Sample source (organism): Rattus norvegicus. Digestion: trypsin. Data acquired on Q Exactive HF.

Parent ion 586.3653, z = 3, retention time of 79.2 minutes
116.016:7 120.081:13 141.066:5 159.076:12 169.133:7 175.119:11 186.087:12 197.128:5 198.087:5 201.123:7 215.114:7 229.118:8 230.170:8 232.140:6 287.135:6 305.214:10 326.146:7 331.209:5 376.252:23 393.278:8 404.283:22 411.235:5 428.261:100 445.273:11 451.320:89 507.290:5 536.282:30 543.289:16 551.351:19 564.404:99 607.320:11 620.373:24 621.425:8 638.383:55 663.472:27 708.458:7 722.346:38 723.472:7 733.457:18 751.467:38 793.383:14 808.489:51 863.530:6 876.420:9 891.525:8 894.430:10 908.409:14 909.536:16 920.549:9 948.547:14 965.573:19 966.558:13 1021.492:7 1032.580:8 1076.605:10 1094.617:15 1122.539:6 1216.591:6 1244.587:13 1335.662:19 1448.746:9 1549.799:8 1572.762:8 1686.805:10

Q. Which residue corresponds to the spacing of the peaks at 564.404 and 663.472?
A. With a residue mass of 99.068, valine (V) matches the gap of 99.068.

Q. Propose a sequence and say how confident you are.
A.
  EVFK(+304.21)TQGVIK(+304.21) (confidence 0.85)
  EVFK(+304.21)TGQVIK(+304.21) (confidence 0.10)

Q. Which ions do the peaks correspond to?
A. Imm-F = 120.08, a2 = 201.12, b2 = 229.12, internal-TQG = 287.14, tag ion = 305.21, y1 = 451.32, y2 = 564.40, y3 = 663.47, b4 = 808.49, b5-H2O = 891.53, b5 = 909.54, b7-H2O = 1076.61, b7 = 1094.62

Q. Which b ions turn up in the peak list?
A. b2, b4, b5 and b7.